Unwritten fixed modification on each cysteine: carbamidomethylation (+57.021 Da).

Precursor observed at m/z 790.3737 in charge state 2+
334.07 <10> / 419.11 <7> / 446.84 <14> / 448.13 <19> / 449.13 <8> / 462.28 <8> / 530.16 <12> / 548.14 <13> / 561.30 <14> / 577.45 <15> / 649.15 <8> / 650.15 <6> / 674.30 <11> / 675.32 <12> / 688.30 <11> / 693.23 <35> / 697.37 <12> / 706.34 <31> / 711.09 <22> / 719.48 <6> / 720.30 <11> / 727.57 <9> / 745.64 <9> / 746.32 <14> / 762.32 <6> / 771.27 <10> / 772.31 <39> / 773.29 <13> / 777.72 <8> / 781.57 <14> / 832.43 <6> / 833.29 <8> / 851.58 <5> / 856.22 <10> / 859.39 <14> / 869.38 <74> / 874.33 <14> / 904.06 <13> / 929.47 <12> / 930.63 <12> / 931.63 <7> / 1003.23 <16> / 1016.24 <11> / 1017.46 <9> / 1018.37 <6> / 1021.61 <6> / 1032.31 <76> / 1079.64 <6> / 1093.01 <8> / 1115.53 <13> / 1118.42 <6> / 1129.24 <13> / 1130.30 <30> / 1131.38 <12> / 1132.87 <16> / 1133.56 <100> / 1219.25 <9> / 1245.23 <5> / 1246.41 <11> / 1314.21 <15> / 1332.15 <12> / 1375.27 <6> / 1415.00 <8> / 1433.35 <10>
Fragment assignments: 462.28 -> y4, 577.45 -> y5, 706.34 -> y6, 869.38 -> y7, 1032.31 -> y8, 1133.56 -> y9, 1246.41 -> y10, 697.37 -> y11++, 334.07 -> b3, 548.14 -> b5, 711.09 -> b6, 874.33 -> b7, 1003.23 -> b8, 1118.42 -> b9, 1219.25 -> b10, 1115.53 -> y9-H2O, 530.16 -> b5-H2O, 693.23 -> b6-H2O, 856.22 -> b7-H2O, 419.11 -> a4, 688.30 -> y6-H2O or y11-H2O++, 781.57 -> prec-H2O++
Top hit: ADFITYYEDTLTK, secure
Precursor error: -7.9 ppm | From protein: Os03g0850800 protein (Os03g0850800, Q0DLR5) | Protein positions: 134-146 | Measured neutral mass: 1578.733 Da

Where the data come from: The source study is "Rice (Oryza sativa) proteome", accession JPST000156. Organism of origin: Oryza sativa. The sample: material: undifferentiated cultured cells; extract: tryptic digest; fraction: IEF fraction 1. Enzyme used for proteolysis: trypsin. Mass spectrometer used: LTQ Orbitrap. MS2 resolution: low (0.5 m/z tolerance).